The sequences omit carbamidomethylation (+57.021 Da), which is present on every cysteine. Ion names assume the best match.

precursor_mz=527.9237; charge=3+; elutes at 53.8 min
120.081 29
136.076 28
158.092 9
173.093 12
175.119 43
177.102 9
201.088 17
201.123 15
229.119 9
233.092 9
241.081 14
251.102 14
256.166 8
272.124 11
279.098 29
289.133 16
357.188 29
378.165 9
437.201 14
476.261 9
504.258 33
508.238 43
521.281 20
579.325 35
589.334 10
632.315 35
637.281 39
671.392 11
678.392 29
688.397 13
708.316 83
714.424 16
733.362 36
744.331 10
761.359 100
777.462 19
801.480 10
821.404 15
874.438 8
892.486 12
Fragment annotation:
- y1, 175.119
- y3, 437.201
- y4, 508.238
- y5, 637.281
- y6, 708.316
- y7, 821.404
- b3, 357.188
- b4, 504.258
- b5, 632.315
- b6, 761.359
- b7, 874.438
- y1-NH3, 158.092
- y2-NH3, 289.133
- b6-NH3, 744.331
- a4, 476.261
- a6, 733.362
- int(AE-CO), 173.093
- int(AE), 201.088
- int(AEA), 272.124
- imm F, 120.081
Likeliest peptide: RAEFQEIAEAMMR
Match probability: 99%
Modified residues: none | Error: +3.4 ppm | Explained intensity: 65% | Protein: Putative cytochrome P450 (cyp7863, Q70AS3) | Location: 162-174 | Taxon: Streptomyces peucetius | Precursor neutral mass: 1580.749 Da | Order not fixed by the main ion series: R1-E3
Probably mixed in: YDVVSFLGR, 2+, precursor 528.28. Ions: b2 279.098, b3 378.165, y5 579.325, y6 678.392, y7 777.462, y8 892.486

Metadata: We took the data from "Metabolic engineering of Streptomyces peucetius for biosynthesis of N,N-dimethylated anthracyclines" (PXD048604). Derived from Streptomyces peucetius subsp. caesius. Proteolysis was carried out with trypsin. Recorded with HCD fragmentation (instrument: Q Exactive HF).